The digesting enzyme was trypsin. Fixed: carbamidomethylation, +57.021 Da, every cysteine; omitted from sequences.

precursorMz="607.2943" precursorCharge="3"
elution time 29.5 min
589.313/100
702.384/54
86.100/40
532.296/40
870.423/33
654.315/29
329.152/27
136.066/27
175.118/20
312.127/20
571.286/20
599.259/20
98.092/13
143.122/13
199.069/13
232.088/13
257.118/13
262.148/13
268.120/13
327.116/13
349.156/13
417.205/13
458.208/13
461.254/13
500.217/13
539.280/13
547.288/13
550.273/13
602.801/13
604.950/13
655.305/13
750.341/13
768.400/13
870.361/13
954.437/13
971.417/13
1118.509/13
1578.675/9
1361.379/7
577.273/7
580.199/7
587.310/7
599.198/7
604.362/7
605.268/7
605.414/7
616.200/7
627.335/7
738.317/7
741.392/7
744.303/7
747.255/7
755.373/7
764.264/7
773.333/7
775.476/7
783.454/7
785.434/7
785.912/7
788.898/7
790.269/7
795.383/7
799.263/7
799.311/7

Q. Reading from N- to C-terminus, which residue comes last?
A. Arginine (R)

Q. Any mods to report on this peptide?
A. Yes - oxidation on M10.

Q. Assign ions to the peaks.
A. y6 = 589.313, y7 = 702.384, y5 = 532.296, b8 = 870.423, b6 = 654.315, b3 = 329.152, y1 = 175.118, b3-NH3 = 312.127, y6-H2O = 571.286, y2 = 262.148, y4 = 461.254, b5 = 539.280, b9-NH3 = 954.437, b9 = 971.417, b10 = 1118.509, b7-NH3 = 738.317, b7 = 755.373, y8-CH4SO = 785.434, y15-NH3++ = 795.383

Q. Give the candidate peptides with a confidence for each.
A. RGDPLDTDTM(ox)IGAQASR
ID confidence: almost certain

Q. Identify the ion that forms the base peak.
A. The ion observed at m/z 589.313 is y6. It represents the last 6 residues (GAQASR), charge 1+.

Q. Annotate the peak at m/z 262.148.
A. The m/z 262.148 peak is y2, meaning the last 2 residues (SR), charge 1+.

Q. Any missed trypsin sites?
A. Cleavage was missed after R1, for a total of 1.

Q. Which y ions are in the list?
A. y1, y2, y4, y5, y6 and y7.